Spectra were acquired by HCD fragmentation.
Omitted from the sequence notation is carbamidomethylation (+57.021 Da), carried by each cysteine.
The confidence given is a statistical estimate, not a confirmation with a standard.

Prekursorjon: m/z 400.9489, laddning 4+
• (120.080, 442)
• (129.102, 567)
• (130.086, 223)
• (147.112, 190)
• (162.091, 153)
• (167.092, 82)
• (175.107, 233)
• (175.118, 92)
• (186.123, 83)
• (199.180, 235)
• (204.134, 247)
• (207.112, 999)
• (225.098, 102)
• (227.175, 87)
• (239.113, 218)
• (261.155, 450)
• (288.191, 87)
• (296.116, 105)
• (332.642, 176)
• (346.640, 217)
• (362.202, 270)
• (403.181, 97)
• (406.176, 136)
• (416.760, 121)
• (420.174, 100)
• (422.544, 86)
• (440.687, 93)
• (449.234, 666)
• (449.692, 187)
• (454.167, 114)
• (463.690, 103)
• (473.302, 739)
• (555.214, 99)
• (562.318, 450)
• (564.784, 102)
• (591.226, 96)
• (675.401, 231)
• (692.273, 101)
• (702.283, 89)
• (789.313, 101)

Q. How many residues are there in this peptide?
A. Its length is 15 residues.

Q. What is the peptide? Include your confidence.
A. SFTHNDSHLISTGGK [secure, 99%]

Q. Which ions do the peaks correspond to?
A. y1 = 147.112; y2 = 204.134; y3 = 261.155; y4 = 362.202; y5 = 449.234; y6 = 562.318; y7 = 675.401; y11 2+ = 564.784; y12 3+ = 422.544; b6 = 702.283; b7 = 789.313; b8 2+ = 463.690; y1-H2O = 129.102; y1-NH3 = 130.086; y2-H2O = 186.123; a2 = 207.112; int(LI-CO) = 199.180; int(SH) = 225.098; int(LI) = 227.175; int(TH) = 239.113; int(HNDS) = 454.167; F immonium = 120.080

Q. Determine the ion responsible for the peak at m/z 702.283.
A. m/z 702.283 corresponds to b6, i.e. the first 6 residues (SFTHND), charge 1+.

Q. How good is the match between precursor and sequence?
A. Expected m/z 400.9483; deviation +1.5 ppm.